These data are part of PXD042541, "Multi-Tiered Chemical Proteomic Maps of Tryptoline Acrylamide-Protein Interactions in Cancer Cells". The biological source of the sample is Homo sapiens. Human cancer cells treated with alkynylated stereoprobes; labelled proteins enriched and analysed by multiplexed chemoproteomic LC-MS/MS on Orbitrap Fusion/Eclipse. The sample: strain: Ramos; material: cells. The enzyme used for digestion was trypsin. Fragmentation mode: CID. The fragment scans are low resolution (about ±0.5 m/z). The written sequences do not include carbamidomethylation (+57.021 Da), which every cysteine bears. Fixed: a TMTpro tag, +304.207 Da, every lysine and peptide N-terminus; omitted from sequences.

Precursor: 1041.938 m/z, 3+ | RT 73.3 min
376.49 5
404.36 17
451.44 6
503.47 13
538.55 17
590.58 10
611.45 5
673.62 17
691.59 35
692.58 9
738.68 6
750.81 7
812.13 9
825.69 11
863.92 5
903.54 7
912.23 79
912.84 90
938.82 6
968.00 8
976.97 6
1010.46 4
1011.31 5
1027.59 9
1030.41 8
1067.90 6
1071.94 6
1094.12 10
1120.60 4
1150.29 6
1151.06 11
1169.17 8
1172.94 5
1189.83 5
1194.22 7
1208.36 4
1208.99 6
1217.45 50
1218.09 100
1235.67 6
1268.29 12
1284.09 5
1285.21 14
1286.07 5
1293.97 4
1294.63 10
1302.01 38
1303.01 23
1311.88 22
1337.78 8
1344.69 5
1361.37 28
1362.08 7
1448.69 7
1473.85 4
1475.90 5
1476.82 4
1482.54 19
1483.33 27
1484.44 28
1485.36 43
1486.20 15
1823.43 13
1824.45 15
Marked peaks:
y1	451.44
y2	538.55
y4	738.68
y5	825.69
y6	938.82
y8++	750.81
y10++	863.92
y11	1823.43
y11++	912.23
y12++	976.97
y13++	1027.59
y15++	1120.60
y17++	1217.45
y17+++	812.13
b1	404.36
b2	503.47
b3	590.58
b4	691.59
b8	1071.94
b9	1172.94
b10	1302.01
b16++	1150.29
b19++	1293.97
y17-H2O++	1208.36
b4-H2O	673.62
a1	376.49
b4 13C	692.58
b10 13C	1303.01
y11 13C	1824.45
Rank 1: VVSTPPSVTEPPEKELSTVSK [99%]
Modified residues: only the fixed ones
Chemical formula: C121[13C]21H238N26[15N]6O44
Matched intensity: 44%